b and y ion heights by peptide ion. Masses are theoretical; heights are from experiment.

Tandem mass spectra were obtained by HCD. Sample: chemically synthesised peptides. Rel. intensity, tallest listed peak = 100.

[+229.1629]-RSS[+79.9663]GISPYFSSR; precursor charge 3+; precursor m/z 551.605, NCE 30
756.367;100.0 = y6
843.400;76.0 = y7
405.707;55.0 = b5²⁺
175.119;36.0 = y1
449.223;36.0 = b6²⁺
378.687;32.0 = y6²⁺
496.251;28.0 = y4
320.654;26.0 = b3²⁺
1013.505;22.0 = y9
659.315;19.0 = y5
579.281;12.0 = b8²⁺
422.203;11.0 = y7²⁺
349.183;9.0 = y3
193.639;6.0 = b1²⁺
262.151;5.0 = y2
652.816;5.0 = b9²⁺
956.484;5.0 = y8
237.155;4.0 = b2²⁺

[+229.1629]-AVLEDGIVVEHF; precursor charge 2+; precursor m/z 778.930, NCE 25
303.145;100.0 = y2
696.390;100.0 = b11²⁺
1026.603;51.0 = b8
927.535;46.0 = b7
1254.714;45.0 = b10
432.188;42.0 = y3
757.429;39.0 = b5
1125.672;30.0 = b9
531.256;21.0 = y4
301.207;15.0 = b1
800.430;15.0 = y7
400.276;13.0 = b2
630.325;13.0 = y5
814.451;12.0 = b6
513.360;8.0 = b3
642.402;7.0 = b4
458.232;5.0 = y8²⁺

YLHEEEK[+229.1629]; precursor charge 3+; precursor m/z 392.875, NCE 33
376.276;100.0 = y1
450.735;54.0 = y5²⁺
763.404;47.0 = y4
505.318;28.0 = y2
634.361;24.0 = y3
414.214;16.0 = b3
507.277;11.0 = y6²⁺

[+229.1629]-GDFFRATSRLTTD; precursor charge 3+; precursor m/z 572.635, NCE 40
402.219;100.0 = b2
549.287;61.0 = b3
657.844;49.0 = y11²⁺
864.442;33.0 = y8
235.092;24.0 = y2
793.405;18.0 = y7
426.732;15.0 = b5²⁺
696.355;15.0 = b4
556.290;12.0 = b8²⁺
692.357;11.0 = y6
134.045;9.0 = y1
512.774;8.0 = b7²⁺
715.357;7.0 = y12²⁺
584.309;5.0 = y10²⁺
287.192;4.0 = b1
462.250;4.0 = b6²⁺
605.325;4.0 = y5
510.775;3.0 = y9²⁺
634.341;3.0 = b9²⁺
336.140;2.0 = y3

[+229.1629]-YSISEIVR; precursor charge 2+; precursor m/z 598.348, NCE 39
175.119;100.0 = y1
809.424;42.0 = b5
387.271;27.0 = y3
393.234;19.0 = b1
922.508;16.0 = b6
480.266;13.0 = b2
803.462;13.0 = y7
593.350;12.0 = b3
680.382;10.0 = b4
274.187;7.0 = y2
1021.577;7.0 = b7
603.346;6.0 = y5
716.430;4.0 = y6
516.314;2.0 = y4

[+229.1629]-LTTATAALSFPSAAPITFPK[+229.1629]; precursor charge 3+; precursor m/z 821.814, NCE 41
473.328;100.0 = y2
859.509;50.0 = b7
788.472;40.0 = b6
717.434;28.0 = b5
931.581;26.0 = y6
376.276;21.0 = y1
620.397;20.0 = y3
721.445;19.0 = y4
616.387;18.0 = b4
972.593;14.0 = b8
343.254;13.0 = b1
545.350;11.0 = b3
1059.625;8.0 = b9
444.302;5.0 = b2
834.529;5.0 = y5

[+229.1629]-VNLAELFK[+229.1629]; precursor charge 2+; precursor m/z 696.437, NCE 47
443.282;100.0 = b2
329.239;75.0 = b1
376.276;51.0 = y1
756.445;43.0 = b5
556.366;40.0 = b3
627.403;35.0 = b4
523.344;32.0 = y2
636.428;17.0 = y3
765.471;8.0 = y4
836.508;8.0 = y5
869.529;8.0 = b6
1063.635;3.0 = y7
949.592;2.0 = y6
1016.598;1.0 = b7

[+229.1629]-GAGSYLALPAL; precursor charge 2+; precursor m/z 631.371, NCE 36
849.467;100.0 = b7
300.192;67.0 = y3
665.346;53.0 = b5
778.430;51.0 = b6
962.551;26.0 = b8
502.282;12.0 = b4
203.139;10.0 = y2
413.276;4.0 = y4
358.229;3.0 = b2
415.250;3.0 = b3
287.192;2.0 = b1